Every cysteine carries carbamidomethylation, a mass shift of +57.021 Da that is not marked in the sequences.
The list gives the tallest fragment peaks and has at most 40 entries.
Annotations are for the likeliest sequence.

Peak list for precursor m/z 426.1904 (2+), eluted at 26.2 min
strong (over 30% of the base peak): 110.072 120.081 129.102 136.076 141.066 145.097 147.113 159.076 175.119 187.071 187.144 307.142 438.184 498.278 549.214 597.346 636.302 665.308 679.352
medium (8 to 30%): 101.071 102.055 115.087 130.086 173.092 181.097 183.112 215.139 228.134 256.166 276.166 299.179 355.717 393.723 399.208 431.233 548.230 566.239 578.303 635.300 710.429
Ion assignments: y1 (147.113), y2 (307.142), y3 (438.184), y4 (566.239), y5 (665.308), b2 (187.071), y1-18 (129.102), y1-17 (130.086), y4-18 (548.230), y4-17 (549.214), a2 (159.076), imm Q (101.071), imm E (102.055)
Possible identities:
* GEVQMCK (confidence 0.99)
Modified residues: only the fixed ones | Formula: C33H58N10O12S2 | Calculated mass: 850.3677 Da | Precursor mass error: -1.7 ppm | Intensity explained: 34% | Bond coverage: 5 of 6 | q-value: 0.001 | From protein: V-type immunoglobulin domain-containing suppressor of T-cell activation (Vsir, Q9D659) | Position in protein: 78-84 | Residues the ladder does not order: G1-E2
Probably mixed in: AAIVVHSR (2+), giving y1 (175.119), b3 (256.166), y3 (399.208), y4 (498.278), y5 (597.346), y6 (710.429)

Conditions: Source species: Mus musculus. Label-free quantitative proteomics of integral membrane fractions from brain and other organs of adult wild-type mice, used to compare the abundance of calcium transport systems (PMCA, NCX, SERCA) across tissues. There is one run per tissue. Conditions of this sample: genotype: wild type; material: spleen; extract: integral membrane fraction (carbonate-extracted); time: adult. Digestion: trypsin.